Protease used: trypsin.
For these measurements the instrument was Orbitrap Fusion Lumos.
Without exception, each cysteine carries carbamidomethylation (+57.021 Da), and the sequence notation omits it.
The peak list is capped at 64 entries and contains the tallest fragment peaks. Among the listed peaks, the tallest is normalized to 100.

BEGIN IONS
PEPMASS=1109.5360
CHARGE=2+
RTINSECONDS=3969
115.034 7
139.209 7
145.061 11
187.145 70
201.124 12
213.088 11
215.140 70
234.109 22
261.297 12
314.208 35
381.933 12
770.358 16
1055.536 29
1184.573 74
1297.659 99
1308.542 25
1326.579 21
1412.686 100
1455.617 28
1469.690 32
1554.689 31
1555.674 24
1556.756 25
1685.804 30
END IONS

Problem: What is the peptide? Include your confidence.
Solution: TIVFNTNHQELDGSETVVSGA
Reliability: secure

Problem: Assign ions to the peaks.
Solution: 145.061 int(GS), 187.145 a2, 201.124 int(TV), 215.140 b2, 234.109 y3, 314.208 b3, 770.358 b14-NH3(2+), 1055.536 b9, 1184.573 b10, 1297.659 b11, 1412.686 b12

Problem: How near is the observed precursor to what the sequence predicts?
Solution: Theory gives m/z 1109.5348; the error is then +1.1 ppm.

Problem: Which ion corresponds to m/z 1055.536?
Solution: The peak at m/z 1055.536 is b9: the first 9 residues (TIVFNTNHQ), charge 1+.